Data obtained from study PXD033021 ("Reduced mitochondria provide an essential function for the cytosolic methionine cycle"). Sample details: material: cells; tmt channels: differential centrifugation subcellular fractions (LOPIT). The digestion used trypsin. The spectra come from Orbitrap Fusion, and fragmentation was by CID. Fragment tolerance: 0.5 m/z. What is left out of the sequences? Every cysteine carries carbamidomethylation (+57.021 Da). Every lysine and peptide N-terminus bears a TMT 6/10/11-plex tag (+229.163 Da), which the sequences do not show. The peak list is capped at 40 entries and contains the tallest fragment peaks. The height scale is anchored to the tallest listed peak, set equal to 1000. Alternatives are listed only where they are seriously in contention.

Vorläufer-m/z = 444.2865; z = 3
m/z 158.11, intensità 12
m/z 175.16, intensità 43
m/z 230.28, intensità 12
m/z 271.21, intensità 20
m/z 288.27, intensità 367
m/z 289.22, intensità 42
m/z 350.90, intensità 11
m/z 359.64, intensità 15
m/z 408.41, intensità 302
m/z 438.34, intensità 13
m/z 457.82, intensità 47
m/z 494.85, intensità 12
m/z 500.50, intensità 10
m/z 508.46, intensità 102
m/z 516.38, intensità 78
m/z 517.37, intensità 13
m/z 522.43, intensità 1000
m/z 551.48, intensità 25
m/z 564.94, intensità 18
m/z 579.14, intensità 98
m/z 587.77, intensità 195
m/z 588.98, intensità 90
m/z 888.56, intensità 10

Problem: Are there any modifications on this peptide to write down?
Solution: No, none.

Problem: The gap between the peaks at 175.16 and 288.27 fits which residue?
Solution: The spacing of 113.11 matches leucine or isoleucine (L/I), whose residue mass is 113.08.

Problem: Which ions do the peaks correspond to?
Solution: 175.16 [y1]; 288.27 [y2]; 408.41 [b3^2]; 457.82 [b4^2]; 516.38 [y4]; 517.37 [y4 13C]; 522.43 [b5^2]; 579.14 [b6^2]

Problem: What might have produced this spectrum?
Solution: LKDVEIR
Posterior probability: 0.99

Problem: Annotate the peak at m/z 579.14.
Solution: The peak at m/z 579.14 comes from b6^2, that is, the first 6 residues (LKDVEI), charge 2+.